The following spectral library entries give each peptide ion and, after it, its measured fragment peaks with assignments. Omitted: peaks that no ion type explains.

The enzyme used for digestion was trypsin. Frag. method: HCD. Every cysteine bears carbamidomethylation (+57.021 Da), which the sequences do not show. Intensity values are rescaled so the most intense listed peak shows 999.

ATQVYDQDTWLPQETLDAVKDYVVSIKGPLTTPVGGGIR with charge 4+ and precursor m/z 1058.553
159.0915	73	imm W
175.1187	37	y1
200.1391	63	internal QV-28
212.1029	40	internal TQ-18
226.1185	85	internal PQ
228.1342	51	internal QV
230.1133	40	internal TQ
283.1399	301	b3-18
288.1342	43	internal TW
301.1504	347	b3
355.1606	51	internal PQE
372.2240	82	a4
385.1510	45	internal DTW-18
400.2189	295	b4
403.1610	48	internal DTW
460.1670	60	internal DQDT
516.2457	41	internal DTWL
535.2872	38	a5
563.2811	63	b5
626.8717	68	y13^2
655.3877	106	y7
684.3179	72	internal PQETLD
726.9295	65	y15^2
756.4357	73	y8
857.4843	73	y9
970.8680	589	y28^3
1004.4380	45	b9-18
1008.5633	113	y29^3
1008.8965	233	y29^3 iso1
1022.4473	51	b9
1067.6188	277	y11
1070.5912	73	y30^3
1104.2719	57	y31^3
1104.6057	149	y31^3 iso1
1114.1427	55	y22^2
1124.6404	610	y12
1171.6544	59	y23^2
1185.3007	37	y33^3
1228.1976	49	y24^2
1252.7351	183	y13
1277.9965	124	y35^3
1343.2380	66	y26^2
1398.7616	39	y27-17^2
1446.7942	44	y28-18^2
1452.8500	94	y15
1455.7963	999	y28^2
1512.3370	139	y29^2
1551.9210	38	y16
1605.3712	50	y30^2
Reliability: 0.99

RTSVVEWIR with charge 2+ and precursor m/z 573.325
112.0867	57	imm R-17
157.1082	83	y1-18
158.0921	65	y1-17
159.0913	176	imm W
175.1187	650	y1
271.1759	192	y2-17
286.1761	69	internal SVV
457.2549	85	y3-17
474.2817	211	y3
543.3248	50	b5
564.3191	394	parent-18^2
564.8114	999	parent-17^2
655.3412	57	b6-17
672.3661	500	b6
702.3954	63	y5
801.4614	105	y6
830.4486	48	a7
858.4455	296	b7
888.4925	181	y7
943.5331	220	a8
971.5294	277	b8
989.5397	341	y8
Reliability: 0.99